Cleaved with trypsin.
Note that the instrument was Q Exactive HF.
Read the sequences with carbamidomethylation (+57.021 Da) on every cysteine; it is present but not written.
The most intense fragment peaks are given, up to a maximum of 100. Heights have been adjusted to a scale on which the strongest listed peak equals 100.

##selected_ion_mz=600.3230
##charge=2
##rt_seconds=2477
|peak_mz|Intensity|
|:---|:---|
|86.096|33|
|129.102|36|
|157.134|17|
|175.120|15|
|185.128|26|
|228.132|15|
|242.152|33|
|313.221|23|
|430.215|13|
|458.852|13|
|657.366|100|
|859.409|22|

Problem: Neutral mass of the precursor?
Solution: (m/z − 1.00728) × 2 = 1198.631 Da.

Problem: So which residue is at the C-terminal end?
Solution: Arginine, R.

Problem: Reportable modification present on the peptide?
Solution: None to report.

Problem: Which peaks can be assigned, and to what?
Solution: 657.366 y5, 86.096 imm. L/I, 242.152 b3, 185.128 b2, 157.134 a2, 175.120 y1, 430.215 y7^2

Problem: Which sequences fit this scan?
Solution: LAGVSDPEQKR, very high, 99%

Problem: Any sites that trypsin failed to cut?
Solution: The peptide has 1, after K10.

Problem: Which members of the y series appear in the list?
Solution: y1, y5 and y7.

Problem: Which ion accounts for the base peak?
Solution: mz=657.366; ion=y5; description=the last 5 residues (PEQKR), charge 1+